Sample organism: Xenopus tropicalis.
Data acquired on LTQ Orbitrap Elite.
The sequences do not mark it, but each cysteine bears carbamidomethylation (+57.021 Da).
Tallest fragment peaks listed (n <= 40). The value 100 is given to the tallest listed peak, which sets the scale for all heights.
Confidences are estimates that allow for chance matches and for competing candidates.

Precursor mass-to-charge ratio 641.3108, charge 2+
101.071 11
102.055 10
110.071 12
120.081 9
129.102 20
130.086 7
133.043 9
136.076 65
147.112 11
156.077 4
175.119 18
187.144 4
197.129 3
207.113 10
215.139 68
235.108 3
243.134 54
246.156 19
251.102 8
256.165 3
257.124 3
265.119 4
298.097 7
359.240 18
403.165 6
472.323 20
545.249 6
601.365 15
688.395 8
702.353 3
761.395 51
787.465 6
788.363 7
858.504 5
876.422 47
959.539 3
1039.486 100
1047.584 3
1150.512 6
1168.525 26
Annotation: 175.119 [y1 +R]; 246.156 [y2 +A]; 359.240 [y3 +I]; 472.323 [y4 +L]; 601.365 [y5 +E]; 761.395 [y6 +C]; 876.422 [y7 +D]; 1039.486 [y8 +Y]; 1168.525 [y9 +E]; 243.134 [b2 +IE]; 1150.512 [y9-H2O]; 215.139 [a2]; 403.165 [int CEL]; 102.055 [imm E]; 133.043 [imm C(cam)]; 136.076 [imm Y]
Suggested sequence: IEYDCELIAR
P(correct): 99%
PTMs: only the fixed ones
Elemental formula: C55H88N14O19S
Backbone bonds with an ion: 9 of 9
Neutral mass: 1280.607 Da
Residues the ladder does not order: none